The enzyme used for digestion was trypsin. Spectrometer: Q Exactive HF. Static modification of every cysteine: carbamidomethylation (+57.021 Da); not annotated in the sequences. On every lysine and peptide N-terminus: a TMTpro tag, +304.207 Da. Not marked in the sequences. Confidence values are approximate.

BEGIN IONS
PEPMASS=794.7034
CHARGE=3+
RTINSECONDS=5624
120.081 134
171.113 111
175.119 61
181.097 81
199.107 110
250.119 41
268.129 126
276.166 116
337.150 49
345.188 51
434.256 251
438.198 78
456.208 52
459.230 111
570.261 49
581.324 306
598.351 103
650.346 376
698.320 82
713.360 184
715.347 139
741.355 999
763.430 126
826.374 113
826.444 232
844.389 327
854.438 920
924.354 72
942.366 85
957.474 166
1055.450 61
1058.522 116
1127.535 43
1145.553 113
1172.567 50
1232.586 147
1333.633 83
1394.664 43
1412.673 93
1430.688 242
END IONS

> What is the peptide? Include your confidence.
EFCIPTSSTIEQQNS(+79.97)TR
P(correct): 95%

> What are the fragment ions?
120.081 -> imm(F), 171.113 -> PT-CO internal, 175.119 -> y_1, 181.097 -> PT-H2O internal, 199.107 -> PT internal, 276.166 -> y_2, 345.188 -> y_3-H3PO4, 434.256 -> b_1, 459.230 -> y_4-H3PO4, 581.324 -> b_2, 713.360 -> a_3, 715.347 -> y_6-H3PO4, 741.355 -> b_3, 826.444 -> a_4, 844.389 -> y_7-H3PO4, 854.438 -> b_4, 924.354 -> y_7-H2O, 942.366 -> y_7, 957.474 -> y_8-H3PO4, 1055.450 -> y_8, 1058.522 -> y_9-H3PO4, 1145.553 -> y_10-H3PO4, 1232.586 -> y_11-H3PO4, 1333.633 -> y_12-H3PO4, 1430.688 -> y_13-H3PO4

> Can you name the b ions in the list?
b1, b2, b3 and b4.